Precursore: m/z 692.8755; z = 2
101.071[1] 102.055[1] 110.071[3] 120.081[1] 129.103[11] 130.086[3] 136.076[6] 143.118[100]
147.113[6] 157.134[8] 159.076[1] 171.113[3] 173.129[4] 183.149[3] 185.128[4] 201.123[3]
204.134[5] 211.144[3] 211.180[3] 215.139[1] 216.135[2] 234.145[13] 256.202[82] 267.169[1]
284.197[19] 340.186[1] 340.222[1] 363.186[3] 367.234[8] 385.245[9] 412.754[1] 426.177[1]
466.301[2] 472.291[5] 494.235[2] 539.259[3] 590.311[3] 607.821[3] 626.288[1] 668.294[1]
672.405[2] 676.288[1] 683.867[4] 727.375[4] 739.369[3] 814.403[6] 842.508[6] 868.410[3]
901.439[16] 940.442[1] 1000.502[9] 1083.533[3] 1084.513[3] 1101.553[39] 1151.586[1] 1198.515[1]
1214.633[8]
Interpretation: (+57.02)-LLTVSSHNLESK
Probability correct: 75%
Precursor neutral mass: 1383.736 Da
Peak identities: 102.055 [imm E]; 110.071 [imm H]; 129.103 [y_1-H2O+]; 130.086 [y_1-NH3+]; 143.118 [a_1+]; 147.113 [y_1+]; 171.113 [b_1+]; 173.129 [internal TV-CO]; 201.123 [internal TV]; 215.139 [internal LT]; 216.135 [y_2-H2O+]; 234.145 [y_2+]; 256.202 [a_2+]; 284.197 [b_2+]; 363.186 [y_3+]; 367.234 [b_3-H2O+]; 385.245 [b_3+]; 466.301 [b_4-H2O+]; 494.235 [internal HNLE]; 590.311 [y_5+]; 607.821 [y_11++]; 683.867 [precursor-H2O++]; 727.375 [y_6+]; 814.403 [y_7+]; 901.439 [y_8+]; 1000.502 [y_9+]; 1083.533 [y_10-H2O+]; 1084.513 [y_10-NH3+]; 1101.553 [y_10+]; 1214.633 [y_11+]

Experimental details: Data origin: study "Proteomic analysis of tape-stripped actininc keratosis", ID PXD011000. Biological source: Homo sapiens. Recorded for this sample: material: skin stratum corneum (tape strip); clinical group: normal skin. Digestion was done with trypsin. MS/MS on Q Exactive, fragmentation by HCD.